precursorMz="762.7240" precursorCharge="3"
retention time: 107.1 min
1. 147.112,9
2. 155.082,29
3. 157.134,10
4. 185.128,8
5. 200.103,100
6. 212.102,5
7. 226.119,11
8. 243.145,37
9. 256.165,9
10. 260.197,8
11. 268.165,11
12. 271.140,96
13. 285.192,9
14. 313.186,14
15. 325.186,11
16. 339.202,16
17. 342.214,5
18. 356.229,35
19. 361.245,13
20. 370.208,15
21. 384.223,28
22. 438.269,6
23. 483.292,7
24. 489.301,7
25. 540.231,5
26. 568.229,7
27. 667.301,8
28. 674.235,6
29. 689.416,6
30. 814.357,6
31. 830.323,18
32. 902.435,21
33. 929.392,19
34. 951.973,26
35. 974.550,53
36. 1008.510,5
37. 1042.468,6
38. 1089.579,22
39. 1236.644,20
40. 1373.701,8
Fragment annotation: 147.112 y1 | 157.134 AI-CO internal | 185.128 AI internal | 200.103 b3 | 243.145 a4 | 256.165 AAI internal | 260.197 y2 | 271.140 b4 | 313.186 GAAI internal | 356.229 a5 | 361.245 y3 | 370.208 VGVN internal | 384.223 b5 | 483.292 b6 | 489.301 y4 | 689.416 y6 | 902.435 y16²⁺ | 951.973 y17²⁺ | 974.550 y9 | 1008.510 y18²⁺ | 1089.579 y10 | 1236.644 y11 | 1373.701 y12
Sequence: AGAAIVGVNC(cam)HFDPSTSLQTIK - confident, 99%
Elemental formula: C99H160N28O32S | Bonds covered: 13 of 21 | Neutral mass: 2285.150 Da | Residues the ladder does not order: A1-A3, G7-C10, P14-T16, S17-L18

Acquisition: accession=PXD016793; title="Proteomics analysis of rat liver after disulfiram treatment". Species sampled: Rattus norvegicus. Conditions of this sample: strain: Sprague-Dawley; material: liver; treatment: disulfiram; dose: 100 mg/kg body weight; medium: standard diet; time: 12 weeks. Digestion of the proteins employed trypsin. Tandem mass spectra were obtained on Q Exactive by means of HCD fragmentation.